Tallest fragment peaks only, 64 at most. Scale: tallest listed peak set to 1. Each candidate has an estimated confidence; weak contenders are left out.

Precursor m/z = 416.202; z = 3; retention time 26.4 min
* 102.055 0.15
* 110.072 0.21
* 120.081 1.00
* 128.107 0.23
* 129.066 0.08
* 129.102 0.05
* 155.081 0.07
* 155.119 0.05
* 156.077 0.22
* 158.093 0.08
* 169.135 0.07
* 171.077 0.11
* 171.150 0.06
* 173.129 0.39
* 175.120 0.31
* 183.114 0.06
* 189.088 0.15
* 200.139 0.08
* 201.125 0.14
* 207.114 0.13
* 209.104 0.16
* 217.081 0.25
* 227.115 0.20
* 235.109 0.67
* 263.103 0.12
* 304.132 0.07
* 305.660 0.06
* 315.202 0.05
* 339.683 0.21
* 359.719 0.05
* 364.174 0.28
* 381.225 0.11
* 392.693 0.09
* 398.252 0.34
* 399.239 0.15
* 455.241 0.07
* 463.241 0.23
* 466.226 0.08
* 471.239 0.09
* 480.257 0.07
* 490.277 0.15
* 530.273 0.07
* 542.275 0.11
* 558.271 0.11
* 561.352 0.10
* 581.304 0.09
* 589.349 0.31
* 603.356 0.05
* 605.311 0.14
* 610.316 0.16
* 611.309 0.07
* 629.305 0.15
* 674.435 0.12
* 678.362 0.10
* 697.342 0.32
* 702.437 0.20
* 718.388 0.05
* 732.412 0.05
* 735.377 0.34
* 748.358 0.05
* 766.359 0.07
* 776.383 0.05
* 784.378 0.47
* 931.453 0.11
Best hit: VTDFSSFVHAH (near certain, 99%)
Modified residues: none; Chemical formula: C57H79N15O17; Calculated mass: 1245.5778 Da; Neutral mass: 1245.584 Da; Termini: one end was not made by the enzyme; Residues the ladder does not order: V1-T2
Ions assigned:
110.07 → imm H
120.08 → imm F
156.08 → y1
173.13 → a2
183.11 → b2-H2O
201.13 → b2
209.10 → y2-H2O
227.12 → y2
305.66 → y5^2
364.17 → y3
392.69 → y7^2
455.24 → int FVHA
463.24 → y4
466.23 → y8^2
471.24 → int SFVH
610.32 → y5
697.34 → y6
766.36 → y7-H2O
784.38 → y7
931.45 → y8

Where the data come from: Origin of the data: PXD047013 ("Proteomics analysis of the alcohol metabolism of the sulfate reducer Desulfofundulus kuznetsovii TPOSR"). The sample was prepared from Desulfofundulus sp. TPOSR. Sample conditions: strain: TPOSR (DSM 110707); genome: GCF_011393055.1; material: cells; treatment: lactate (20 mM) as electron donor; time: mid-exponential phase. Peptides were generated by digestion with trypsin. Which instrument and fragmentation? Orbitrap Exploris 480 and HCD.